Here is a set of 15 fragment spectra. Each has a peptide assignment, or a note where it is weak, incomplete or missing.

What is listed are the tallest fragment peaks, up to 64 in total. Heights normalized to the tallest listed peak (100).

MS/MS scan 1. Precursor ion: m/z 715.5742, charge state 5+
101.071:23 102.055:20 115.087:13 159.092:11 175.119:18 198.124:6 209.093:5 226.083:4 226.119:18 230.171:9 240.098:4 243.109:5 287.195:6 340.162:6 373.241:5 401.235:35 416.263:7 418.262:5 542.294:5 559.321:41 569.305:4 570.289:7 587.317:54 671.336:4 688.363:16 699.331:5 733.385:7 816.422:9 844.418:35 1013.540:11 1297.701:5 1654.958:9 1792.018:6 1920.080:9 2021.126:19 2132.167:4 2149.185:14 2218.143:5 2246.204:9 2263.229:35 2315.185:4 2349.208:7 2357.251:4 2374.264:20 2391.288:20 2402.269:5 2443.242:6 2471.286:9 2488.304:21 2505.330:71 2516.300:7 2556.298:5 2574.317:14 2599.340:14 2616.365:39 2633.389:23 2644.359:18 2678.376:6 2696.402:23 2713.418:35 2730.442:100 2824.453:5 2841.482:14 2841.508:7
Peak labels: y1 = 175.12, y3 = 416.26, y9 = 1013.54, y11 = 1297.70, y12 = 1654.96, y13 = 1792.02, y14 = 1920.08, y15 = 2021.13, y16 = 2149.19, y17 = 2263.23, y18 = 2391.29, y19 = 2505.33, y20 = 2633.39, y21 = 2730.44, b1 = 287.20, b2 = 401.24, b3 = 587.32, b5 = 844.42, y16-NH3 = 2132.17, y17-NH3 = 2246.20, y18-NH3 = 2374.26, y19-NH3 = 2488.30, y20-NH3 = 2616.37, y21-NH3 = 2713.42, y22-NH3 = 2841.48, b3-H2O = 569.31, b3-NH3 = 570.29, b4-NH3 = 699.33, a2 = 373.24, a3 = 559.32, a5 = 816.42, int. QP-CO = 198.12, int. QP = 226.12, int. QN = 243.11, int. PQN = 340.16, immonium Q = 101.07, immonium E = 102.06, immonium W = 159.09, intact tag = 230.17
Top candidate: (tmt)-GNWEQPQNQNQTQHK(tmt)QRPQATAEQIR (secure)
Monoisotopic mass: 3572.8351 Da | Bonds covered: 17 of 25 | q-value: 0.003 | Source protein: Ubiquitin-associated protein 2-like (UBAP2L, Q14157) | Precursor neutral mass: 3572.835 Da

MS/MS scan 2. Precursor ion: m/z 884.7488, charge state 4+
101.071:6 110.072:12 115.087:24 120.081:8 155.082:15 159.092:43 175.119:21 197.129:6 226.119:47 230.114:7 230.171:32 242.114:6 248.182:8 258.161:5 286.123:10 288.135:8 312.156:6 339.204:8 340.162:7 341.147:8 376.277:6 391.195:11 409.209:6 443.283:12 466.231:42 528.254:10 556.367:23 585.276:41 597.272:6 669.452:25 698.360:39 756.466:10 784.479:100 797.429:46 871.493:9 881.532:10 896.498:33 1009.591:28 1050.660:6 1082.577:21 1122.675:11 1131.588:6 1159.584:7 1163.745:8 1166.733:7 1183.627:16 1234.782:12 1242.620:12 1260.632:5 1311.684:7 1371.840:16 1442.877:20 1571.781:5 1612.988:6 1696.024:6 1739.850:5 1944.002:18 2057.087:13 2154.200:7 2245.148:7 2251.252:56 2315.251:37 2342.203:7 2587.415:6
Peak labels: y1 = 376.28, y5 = 1050.66, y6 = 1163.75, y7 = 1234.78, y8 = 1371.84, y9 = 1442.88, y11 = 1612.99, y19 = 2315.25, b2 = 443.28, b3 = 556.37, b4 = 669.45, b5 = 784.48, b6 = 881.53, b7 = 1009.59, b8 = 1122.68, y12-CH4SO = 1696.02, y18-CH4SO = 2154.20, y19-CH4SO = 2251.25, int. PQL = 339.20, int. PGGGA = 340.16, int. DPQ = 341.15, immonium Q = 101.07, immonium H = 110.07, intact tag = 230.17
Top candidate: (tmt)-NVLLDPQLVPGGGASEM(ox)AVAHALTEK(tmt)SK(tmt) (probable)
Monoisotopic mass: 3534.9688 Da | Bonds covered: 15 of 27 | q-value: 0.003 | Source protein: T-complex protein 1 subunit gamma (CCT3, P49368) | Precursor neutral mass: 3534.966 Da

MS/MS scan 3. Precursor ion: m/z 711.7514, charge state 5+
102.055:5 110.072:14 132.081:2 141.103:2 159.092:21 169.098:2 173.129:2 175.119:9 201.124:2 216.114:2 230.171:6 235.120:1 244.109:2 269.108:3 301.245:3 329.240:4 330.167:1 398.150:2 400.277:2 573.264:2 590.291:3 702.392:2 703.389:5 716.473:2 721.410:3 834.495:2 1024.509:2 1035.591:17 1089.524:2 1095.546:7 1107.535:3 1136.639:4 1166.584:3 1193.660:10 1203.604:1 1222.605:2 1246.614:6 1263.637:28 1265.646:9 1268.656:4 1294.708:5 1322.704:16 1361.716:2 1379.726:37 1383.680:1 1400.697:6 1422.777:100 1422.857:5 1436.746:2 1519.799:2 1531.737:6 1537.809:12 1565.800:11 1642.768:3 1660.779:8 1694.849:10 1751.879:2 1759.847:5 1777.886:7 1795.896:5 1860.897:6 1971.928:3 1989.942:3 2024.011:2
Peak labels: y1 = 175.12, y5 = 702.39, y8 = 1095.55, y9 = 1166.58, y10 = 1263.64, y11 = 1400.70, y12 = 1531.74, y13 = 1660.78, y14 = 1759.85, y15 = 1860.90, y16 = 1989.94, b2 = 716.47, b5 = 1035.59, b6 = 1136.64, b7 = 1193.66, b8 = 1322.70, b9 = 1379.73, b10 = 1565.80, b11 = 1694.85, b12 = 1795.90, b14 = 2024.01, y10-NH3 = 1246.61, y11-NH3 = 1383.68, y13-H2O = 1642.77, y16-H2O = 1971.93, b9-H2O = 1361.72, b12-H2O = 1777.89, a8 = 1294.71, a10 = 1537.81, int. PA-CO = 141.10, int. PA = 169.10, int. TV-CO = 173.13, int. TV = 201.12, int. GW-CO = 216.11, int. HP = 235.12, int. GW = 244.11, int. MH = 269.11, int. ETV = 330.17, int. EMH = 398.15, immonium E = 102.06, immonium H = 110.07, immonium W = 159.09, intact tag = 230.17
Top candidate: (tmt)-K(tmt)EFGDTGEGWETVEMHPAYTEEELRR (secure)
Monoisotopic mass: 3553.7189 Da | Bonds covered: 17 of 25 | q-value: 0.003 | Source protein: Nucleobindin-1 (NUCB1, Q02818) | Precursor neutral mass: 3553.721 Da

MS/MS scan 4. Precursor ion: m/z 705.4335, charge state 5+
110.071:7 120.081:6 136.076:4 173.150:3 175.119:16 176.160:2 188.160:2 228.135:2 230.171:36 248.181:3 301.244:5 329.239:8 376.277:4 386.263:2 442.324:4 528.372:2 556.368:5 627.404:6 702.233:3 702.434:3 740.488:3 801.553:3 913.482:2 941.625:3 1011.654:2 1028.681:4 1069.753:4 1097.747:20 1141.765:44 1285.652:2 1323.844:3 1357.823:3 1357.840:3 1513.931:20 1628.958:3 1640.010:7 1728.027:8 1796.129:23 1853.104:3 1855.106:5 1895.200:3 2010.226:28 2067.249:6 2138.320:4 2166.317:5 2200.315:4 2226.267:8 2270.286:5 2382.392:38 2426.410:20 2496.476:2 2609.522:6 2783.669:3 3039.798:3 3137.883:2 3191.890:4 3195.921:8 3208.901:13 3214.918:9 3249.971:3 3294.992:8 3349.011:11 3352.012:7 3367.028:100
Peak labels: y1 = 175.12, y5 = 801.55, y7 = 1028.68, y8 = 1141.77, y10 = 1357.84, y12 = 1513.93, y13 = 1628.96, y14 = 1728.03, y16 = 2200.32, y18 = 2426.41, y19 = 2783.67, b1 = 329.24, b2 = 442.32, b3 = 556.37, b4 = 627.40, b5 = 740.49, b6 = 1097.75, b8 = 1323.84, b10 = 1796.13, b11 = 1895.20, b12 = 2010.23, b13 = 2067.25, b14 = 2166.32, b16 = 2382.39, b18 = 2609.52, b22 = 3249.97, b23 = 3349.01, y7-NH3 = 1011.65, a1 = 301.24, a3 = 528.37, a6 = 1069.75, a14 = 2138.32, int. LN = 228.14, int. PEK(tmt)DVD = 913.48, int. K(tmt)PEK(tmt) = 941.63, intact tag = 230.17
Top candidate: (tmt)-VLNALK(tmt)PEK(tmt)DVDGVTDINLGK(tmt)LVR (secure)
Monoisotopic mass: 3522.1320 Da | Bonds covered: 18 of 23 | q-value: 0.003 | Source protein: Monofunctional C1-tetrahydrofolate synthase, mitochondrial (MTHFD1L, Q6UB35) | Precursor neutral mass: 3522.131 Da

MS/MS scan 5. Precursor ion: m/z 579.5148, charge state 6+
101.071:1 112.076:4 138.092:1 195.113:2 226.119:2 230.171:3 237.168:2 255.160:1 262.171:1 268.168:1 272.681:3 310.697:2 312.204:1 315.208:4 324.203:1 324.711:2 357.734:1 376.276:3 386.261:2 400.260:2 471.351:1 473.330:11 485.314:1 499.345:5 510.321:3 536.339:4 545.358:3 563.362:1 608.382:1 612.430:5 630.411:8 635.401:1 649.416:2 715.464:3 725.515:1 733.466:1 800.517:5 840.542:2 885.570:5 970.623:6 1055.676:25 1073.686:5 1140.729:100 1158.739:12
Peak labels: y1 = 376.28, y2 = 473.33, y2(2+) = 237.17, b2 = 386.26, b3 = 499.35, b4 = 612.43, b5 = 725.52, b6 = 840.54, a3 = 471.35, immonium Q = 101.07, intact tag = 230.17
Top candidate: (tmt)-VGILLDEASGVNK(tmt)NQQPVLPAGLQVPK(tmt) (probable)
Monoisotopic mass: 3471.0433 Da | Bonds covered: 7 of 26 | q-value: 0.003 | Source protein: Exosome complex component 10 (EXOSC10, Q01780) | Precursor neutral mass: 3471.045 Da

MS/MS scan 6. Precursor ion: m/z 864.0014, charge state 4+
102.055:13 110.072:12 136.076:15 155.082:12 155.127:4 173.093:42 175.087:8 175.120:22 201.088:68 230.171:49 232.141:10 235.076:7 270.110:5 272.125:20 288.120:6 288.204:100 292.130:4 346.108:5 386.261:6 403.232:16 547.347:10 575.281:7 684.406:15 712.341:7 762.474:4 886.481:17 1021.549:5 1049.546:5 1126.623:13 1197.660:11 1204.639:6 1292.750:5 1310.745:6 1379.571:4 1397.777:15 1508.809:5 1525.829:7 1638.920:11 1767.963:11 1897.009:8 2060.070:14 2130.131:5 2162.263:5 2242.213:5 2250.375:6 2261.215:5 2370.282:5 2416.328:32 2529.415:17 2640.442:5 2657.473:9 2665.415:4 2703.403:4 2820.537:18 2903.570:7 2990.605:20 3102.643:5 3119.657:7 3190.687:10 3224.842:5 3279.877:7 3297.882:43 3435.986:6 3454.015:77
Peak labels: y1 = 175.12, y2 = 232.14, y12 = 1204.64, b7 = 1292.75, immonium E = 102.06, intact tag = 230.17
Top candidate: (tmt)-C(cam)VAIFK(tmt)DK(tmt)QNK(tmt)PTGFALGSIEGR (uncertain)
Precursor neutral mass: 3451.976 Da

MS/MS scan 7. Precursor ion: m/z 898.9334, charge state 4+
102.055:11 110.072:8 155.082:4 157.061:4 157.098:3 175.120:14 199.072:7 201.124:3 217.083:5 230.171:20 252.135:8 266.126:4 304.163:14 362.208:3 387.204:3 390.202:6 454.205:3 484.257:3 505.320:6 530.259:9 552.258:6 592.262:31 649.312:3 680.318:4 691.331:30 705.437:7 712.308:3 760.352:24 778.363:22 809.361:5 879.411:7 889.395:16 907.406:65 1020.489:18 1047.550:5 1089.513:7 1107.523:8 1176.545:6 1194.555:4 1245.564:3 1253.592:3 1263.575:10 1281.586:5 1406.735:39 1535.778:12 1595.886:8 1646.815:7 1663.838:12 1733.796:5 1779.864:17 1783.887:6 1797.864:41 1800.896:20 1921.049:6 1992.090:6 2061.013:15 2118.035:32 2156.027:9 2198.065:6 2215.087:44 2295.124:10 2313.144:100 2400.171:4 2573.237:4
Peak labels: y1 = 175.12, y2 = 304.16, y4 = 530.26, y6 = 1047.55, y9 = 1406.74, y10 = 1535.78, y11 = 1663.84, y12 = 1800.90, y14 = 2061.01, y15 = 2118.04, y16 = 2215.09, y20 = 2573.24, b1 = 390.20, b3 = 592.26, b4 = 691.33, b5 = 778.36, b6 = 907.41, b7 = 1020.49, b8 = 1107.52, b9 = 1194.56, b10 = 1281.59, y11-NH3 = 1646.82, y16-NH3 = 2198.07, y17-NH3 = 2295.12, b5-H2O = 760.35, b6-H2O = 889.40, b8-H2O = 1089.51, b9-H2O = 1176.55, b10-H2O = 1263.58, a1 = 362.21, a6 = 879.41, a10 = 1253.59, int. PG = 155.08, int. SE-H2O = 199.07, int. LS = 201.12, int. SE = 217.08, int. PPG = 252.14, int. HQ = 266.13, int. PGPYH = 552.26, int. PPGPYH = 649.31, int. PGPYHQ = 680.32, immonium E = 102.06, immonium H = 110.07, intact tag = 230.17
Top candidate: (tmt)-C(cam)SDVSELSSSPPGPYHQEPYVC(cam)K(tmt)PEER (secure)
Monoisotopic mass: 3591.7016 Da | Bonds covered: 20 of 26 | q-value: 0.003 | Source protein: 5'-AMP-activated protein kinase subunit beta-1 (PRKAB1, Q9Y478) | Precursor neutral mass: 3591.704 Da

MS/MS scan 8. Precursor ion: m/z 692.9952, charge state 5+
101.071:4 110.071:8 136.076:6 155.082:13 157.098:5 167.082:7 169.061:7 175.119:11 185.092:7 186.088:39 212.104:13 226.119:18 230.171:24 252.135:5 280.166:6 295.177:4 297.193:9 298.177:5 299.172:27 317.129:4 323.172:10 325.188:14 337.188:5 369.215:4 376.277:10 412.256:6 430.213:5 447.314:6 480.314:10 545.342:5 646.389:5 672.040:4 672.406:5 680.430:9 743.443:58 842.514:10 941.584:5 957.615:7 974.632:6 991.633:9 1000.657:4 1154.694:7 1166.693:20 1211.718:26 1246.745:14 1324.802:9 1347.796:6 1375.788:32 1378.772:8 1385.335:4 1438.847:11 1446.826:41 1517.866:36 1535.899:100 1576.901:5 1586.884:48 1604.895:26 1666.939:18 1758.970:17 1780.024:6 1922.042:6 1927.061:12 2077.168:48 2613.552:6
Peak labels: y1 = 175.12, y5 = 545.34, y6 = 646.39, y7 = 743.44, y8 = 842.51, y9 = 941.58, y12 = 1166.69, b4 = 974.63, b7 = 1246.75, b8 = 1375.79, b9 = 1446.83, b10 = 1517.87, b11 = 1604.90, b13 = 1758.97, b15 = 1927.06, b11-H2O = 1586.88, a8 = 1347.80, a11 = 1576.90, int. GPA = 226.12, int. PGP = 252.14, int. PSL-H2O = 280.17, int. PSL = 298.18, int. PGPA = 323.17, int. PGAV = 325.19, int. APSL = 369.22, immonium Q = 101.07, immonium H = 110.07, intact tag = 230.17
Top candidate: (tmt)-K(tmt)HLHSGQEAASPGPAPSLAPGAVVPTSVIAR (secure)
Monoisotopic mass: 3459.9356 Da | Bonds covered: 15 of 30 | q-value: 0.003 | Source protein: Tight junction-associated protein 1 (TJAP1, Q5JTD0) | Precursor neutral mass: 3459.940 Da

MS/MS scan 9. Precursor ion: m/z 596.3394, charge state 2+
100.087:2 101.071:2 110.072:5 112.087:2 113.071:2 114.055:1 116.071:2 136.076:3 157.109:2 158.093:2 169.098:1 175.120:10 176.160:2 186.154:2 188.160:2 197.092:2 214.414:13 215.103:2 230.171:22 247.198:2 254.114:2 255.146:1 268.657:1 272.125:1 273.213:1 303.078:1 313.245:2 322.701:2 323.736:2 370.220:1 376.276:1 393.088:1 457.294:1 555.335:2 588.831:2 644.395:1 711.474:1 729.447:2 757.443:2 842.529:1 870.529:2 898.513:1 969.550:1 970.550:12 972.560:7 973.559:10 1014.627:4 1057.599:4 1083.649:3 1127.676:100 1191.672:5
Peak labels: y1 = 175.12, b1 = 114.06, b2 = 215.10, b3 = 272.13, b5 = 757.44, b6 = 870.53, y1-H2O = 157.11, y1-NH3 = 158.09, y7-CH4SO = 1014.63, b2-H2O = 197.09, b3-H2O = 254.11, b5-H2O(2+) = 370.22, a5 = 729.45, a6 = 842.53, parent = 1191.67, immonium Q = 101.07, immonium R-NH3 = 112.09, intact tag = 230.17
Top candidate: (ac)-ATGQK(tmt)LM(ox)R (probable)
Monoisotopic mass: 1190.6644 Da | Bonds covered: 6 of 7 | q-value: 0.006 | Source protein: Quinone oxidoreductase (CRYZ, Q08257) | Precursor neutral mass: 1190.664 Da

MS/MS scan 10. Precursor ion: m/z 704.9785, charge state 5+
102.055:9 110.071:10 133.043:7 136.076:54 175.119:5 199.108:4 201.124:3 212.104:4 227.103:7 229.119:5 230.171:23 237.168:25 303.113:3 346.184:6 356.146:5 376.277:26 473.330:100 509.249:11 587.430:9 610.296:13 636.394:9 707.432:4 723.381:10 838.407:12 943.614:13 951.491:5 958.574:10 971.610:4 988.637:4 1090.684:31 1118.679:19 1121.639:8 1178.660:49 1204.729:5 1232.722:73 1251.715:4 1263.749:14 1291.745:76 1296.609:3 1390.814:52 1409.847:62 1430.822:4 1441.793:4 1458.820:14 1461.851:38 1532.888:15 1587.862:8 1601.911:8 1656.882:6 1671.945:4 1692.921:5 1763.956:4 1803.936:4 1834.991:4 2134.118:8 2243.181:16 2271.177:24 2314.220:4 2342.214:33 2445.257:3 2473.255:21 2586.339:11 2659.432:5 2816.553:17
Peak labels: y1 = 376.28, y2 = 473.33, y2(2+) = 237.17, y3 = 636.39, y4 = 707.43, b1 = 587.43, b5 = 958.57, b6 = 1121.64, b7 = 1178.66, b8 = 1291.75, b9 = 1390.81, b10 = 1461.85, b11 = 1532.89, b12 = 1692.92, b13 = 1763.96, b14 = 1834.99, b18 = 2134.12, b19 = 2271.18, b20 = 2342.21, b21 = 2473.26, b22 = 2586.34, a8 = 1263.75, a19 = 2243.18, a20 = 2314.22, a21 = 2445.26, int. VE-CO = 201.12, int. VE = 229.12, int. AAC(cam) = 303.11, immonium E = 102.06, immonium H = 110.07, immonium C(cam) = 133.04, immonium Y = 136.08, intact tag = 230.17
Top candidate: (tmt)-K(tmt)EGGQYGLVAAC(cam)AAGGQGHAMIVEAYPK(tmt) (secure)
Monoisotopic mass: 3519.8575 Da | Bonds covered: 20 of 27 | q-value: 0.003 | Source protein: Trifunctional enzyme subunit beta, mitochondrial (HADHB, P55084) | Precursor neutral mass: 3519.856 Da

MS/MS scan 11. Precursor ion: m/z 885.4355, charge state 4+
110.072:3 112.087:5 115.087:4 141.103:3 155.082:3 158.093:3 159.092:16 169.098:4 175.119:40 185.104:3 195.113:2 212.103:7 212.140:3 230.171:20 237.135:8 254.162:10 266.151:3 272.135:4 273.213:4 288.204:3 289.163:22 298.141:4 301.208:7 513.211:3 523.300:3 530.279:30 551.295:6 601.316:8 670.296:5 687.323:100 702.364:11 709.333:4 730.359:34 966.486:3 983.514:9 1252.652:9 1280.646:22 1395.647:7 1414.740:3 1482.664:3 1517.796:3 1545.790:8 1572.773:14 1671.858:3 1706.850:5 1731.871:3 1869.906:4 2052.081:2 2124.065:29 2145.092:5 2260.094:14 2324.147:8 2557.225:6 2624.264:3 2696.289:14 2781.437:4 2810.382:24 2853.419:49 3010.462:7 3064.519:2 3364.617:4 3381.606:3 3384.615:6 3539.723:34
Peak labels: y1 = 175.12, y5 = 687.32, y12 = 1395.65, b1 = 301.21, b4 = 530.28, b5 = 601.32, b6 = 730.36, b8 = 983.51, b11 = 1280.65, b14 = 1545.79, b15 = 1731.87, b31 = 3364.62, y1-NH3 = 158.09, y2-H2O = 272.14, y5-NH3 = 670.30, b8-NH3 = 966.49, a1 = 273.21, a6 = 702.36, a11 = 1252.65, a14 = 1517.80, int. PA-CO = 141.10, int. PG = 155.08, int. PA = 169.10, int. PP = 195.11, int. PN = 212.10, int. PR = 254.16, int. PPA = 266.15, int. AEP = 298.14, int. WDPN = 513.21, int. PRPAE = 551.30, immonium R-NH3 = 112.09, immonium W = 159.09, intact tag = 230.17
Top candidate: (tmt)-AGGDAEPRPAEPPAWAGGARPGPGVWDPNWDR (probable)
Monoisotopic mass: 3537.7129 Da | Bonds covered: 11 of 31 | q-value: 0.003 | Source protein: Serine/threonine-protein phosphatase PGAM5, mitochondrial (PGAM5, Q96HS1) | Precursor neutral mass: 3537.713 Da

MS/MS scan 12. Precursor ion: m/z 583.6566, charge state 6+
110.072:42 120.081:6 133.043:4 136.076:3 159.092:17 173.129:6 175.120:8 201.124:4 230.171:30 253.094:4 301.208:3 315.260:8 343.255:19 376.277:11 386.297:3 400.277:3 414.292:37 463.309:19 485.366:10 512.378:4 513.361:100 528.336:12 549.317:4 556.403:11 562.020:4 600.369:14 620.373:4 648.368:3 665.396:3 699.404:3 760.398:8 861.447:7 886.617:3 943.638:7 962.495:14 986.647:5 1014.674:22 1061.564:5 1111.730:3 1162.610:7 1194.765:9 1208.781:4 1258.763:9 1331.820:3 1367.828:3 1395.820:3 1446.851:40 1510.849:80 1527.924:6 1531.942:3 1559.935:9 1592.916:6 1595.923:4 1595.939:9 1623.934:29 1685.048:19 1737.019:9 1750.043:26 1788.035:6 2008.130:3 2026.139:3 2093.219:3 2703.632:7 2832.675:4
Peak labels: y1 = 376.28, y2 = 463.31, y3 = 600.37, y4 = 760.40, y5 = 861.45, y6 = 962.50, y7 = 1061.56, y8 = 1162.61, b4 = 886.62, b5 = 943.64, b6 = 1014.67, b7 = 1111.73, b8 = 1258.76, b9 = 1395.82, b10 = 1510.85, b11 = 1623.93, b12 = 1737.02, b8-CH4SO = 1194.77, b9-CH4SO = 1331.82, b10-CH4SO = 1446.85, b11-CH4SO = 1559.94, a9 = 1367.83, a11 = 1595.94, int. TV-CO = 173.13, int. TV = 201.12, int. HD = 253.09, immonium H = 110.07, immonium C(cam) = 133.04, immonium W = 159.09, intact tag = 230.17
Top candidate: (tmt)-SK(tmt)IVGAPM(ox)HDLLLWNNATVTTC(cam)HSK(tmt) (secure)
Monoisotopic mass: 3495.8939 Da | Bonds covered: 17 of 24 | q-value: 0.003 | Source protein: C-1-tetrahydrofolate synthase, cytoplasmic (MTHFD1, P11586) | Precursor neutral mass: 3495.896 Da

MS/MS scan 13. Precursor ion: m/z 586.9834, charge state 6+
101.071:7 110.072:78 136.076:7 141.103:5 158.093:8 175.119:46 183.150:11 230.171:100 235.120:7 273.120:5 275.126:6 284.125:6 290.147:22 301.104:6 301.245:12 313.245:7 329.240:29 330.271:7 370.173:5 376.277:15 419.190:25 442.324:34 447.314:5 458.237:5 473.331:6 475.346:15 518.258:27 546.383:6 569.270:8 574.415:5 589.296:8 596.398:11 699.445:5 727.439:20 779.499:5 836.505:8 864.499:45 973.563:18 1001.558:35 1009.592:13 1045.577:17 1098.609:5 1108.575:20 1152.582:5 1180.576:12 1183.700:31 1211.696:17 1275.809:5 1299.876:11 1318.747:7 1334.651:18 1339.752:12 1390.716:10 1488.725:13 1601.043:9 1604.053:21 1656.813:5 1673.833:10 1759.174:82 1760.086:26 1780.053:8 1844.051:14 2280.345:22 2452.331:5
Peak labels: y1 = 175.12, y2 = 290.15, y3 = 419.19, y4 = 518.26, y5 = 589.30, y10 = 1390.72, y13 = 1673.83, b1 = 329.24, b2 = 442.32, b4 = 596.40, b5 = 727.44, b6 = 864.50, b7 = 1001.56, b8 = 1098.61, b9 = 1211.70, b10 = 1339.75, b12 = 1844.05, y1-NH3 = 158.09, y2-NH3 = 273.12, y11-NH3 = 1488.73, y13-NH3 = 1656.81, y18-CH4SO = 2452.33, b12-CH4SO = 1780.05, a1 = 301.25, a5 = 699.45, a6 = 836.51, a7 = 973.56, a9 = 1183.70, int. HP = 235.12, int. HH = 275.13, int. PAD = 284.13, immonium Q = 101.07, immonium H = 110.07, intact tag = 230.17
Top candidate: (tmt)-VLPGMHHPIQM(ox)K(tmt)PADSEK(tmt)NNAVEDR (secure)
Monoisotopic mass: 3515.8586 Da | Bonds covered: 16 of 24 | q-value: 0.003 | Source protein: CUGBP Elav-like family member 1 (CELF1, Q92879) | Precursor neutral mass: 3515.857 Da

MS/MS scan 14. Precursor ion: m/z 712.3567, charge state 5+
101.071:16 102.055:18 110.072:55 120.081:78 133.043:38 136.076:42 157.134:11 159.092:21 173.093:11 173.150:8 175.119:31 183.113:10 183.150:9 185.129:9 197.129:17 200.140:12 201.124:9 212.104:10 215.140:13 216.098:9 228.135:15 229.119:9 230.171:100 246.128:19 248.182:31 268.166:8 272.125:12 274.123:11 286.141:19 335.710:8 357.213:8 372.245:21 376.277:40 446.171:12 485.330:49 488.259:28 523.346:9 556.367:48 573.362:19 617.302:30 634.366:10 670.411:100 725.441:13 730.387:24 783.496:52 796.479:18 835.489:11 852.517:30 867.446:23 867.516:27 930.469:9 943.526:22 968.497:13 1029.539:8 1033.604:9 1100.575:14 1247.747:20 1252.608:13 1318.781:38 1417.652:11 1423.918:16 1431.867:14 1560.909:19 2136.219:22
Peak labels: y1 = 175.12, y4 = 488.26, y5 = 617.30, y6 = 730.39, y7 = 867.45, y8 = 968.50, y12 = 1417.65, b2 = 372.25, b3 = 485.33, b4 = 556.37, b5 = 670.41, b6 = 783.50, b7 = 943.53, y11-CH4SO = 1252.61, int. GDV = 272.13, int. IGD = 286.14, int. C(cam)IGD = 446.17, immonium Q = 101.07, immonium E = 102.06, immonium H = 110.07, immonium C(cam) = 133.04, intact tag = 230.17
Top candidate: (tmt)-AALANLC(cam)IGDVITAIDGENTSNM(ox)THLEAQNR (probable)
Monoisotopic mass: 3556.7453 Da | Bonds covered: 13 of 30 | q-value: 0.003 | Source protein: PDZ and LIM domain protein 1 (PDLIM1, O00151) | Precursor neutral mass: 3556.747 Da

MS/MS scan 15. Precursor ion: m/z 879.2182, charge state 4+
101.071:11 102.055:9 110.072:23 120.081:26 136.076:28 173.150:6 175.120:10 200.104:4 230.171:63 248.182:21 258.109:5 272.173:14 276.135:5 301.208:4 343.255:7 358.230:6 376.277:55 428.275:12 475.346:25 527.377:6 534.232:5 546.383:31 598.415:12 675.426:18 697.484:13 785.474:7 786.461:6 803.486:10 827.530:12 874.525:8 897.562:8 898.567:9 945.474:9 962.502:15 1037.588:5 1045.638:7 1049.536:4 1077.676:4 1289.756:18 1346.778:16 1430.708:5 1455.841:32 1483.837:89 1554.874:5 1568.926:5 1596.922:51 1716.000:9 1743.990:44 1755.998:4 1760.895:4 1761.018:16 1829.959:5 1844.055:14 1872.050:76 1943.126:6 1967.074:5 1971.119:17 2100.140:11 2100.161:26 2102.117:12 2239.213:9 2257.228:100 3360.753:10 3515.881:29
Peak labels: y1 = 376.28, b1 = 358.23, b9 = 1554.87, b13 = 1967.07, immonium Q = 101.07, immonium E = 102.06, immonium F = 120.08, immonium Y = 136.08, intact tag = 230.17
Top candidate: (tmt)-QFSQYIK(tmt)NSVTPDMMEEMYK(tmt)K(tmt) (probable)
Monoisotopic mass: 3512.8529 Da | Bonds covered: 4 of 20 | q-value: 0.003 | Source protein: Large ribosomal subunit protein uL18 (RPL5, P46777) | Precursor neutral mass: 3512.844 Da

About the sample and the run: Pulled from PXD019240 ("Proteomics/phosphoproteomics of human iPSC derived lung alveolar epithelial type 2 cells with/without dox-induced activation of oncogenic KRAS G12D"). The sample analysed here came from Homo sapiens. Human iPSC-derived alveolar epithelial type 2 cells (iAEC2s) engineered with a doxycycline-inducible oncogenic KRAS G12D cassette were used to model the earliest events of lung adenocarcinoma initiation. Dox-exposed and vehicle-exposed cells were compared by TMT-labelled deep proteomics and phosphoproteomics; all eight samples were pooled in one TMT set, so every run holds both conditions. Protease: trypsin. MS instrument: Q Exactive HF-X. The peak lists were processed by MaxQuant, which moves fragments of known charge to their 1+ m/z.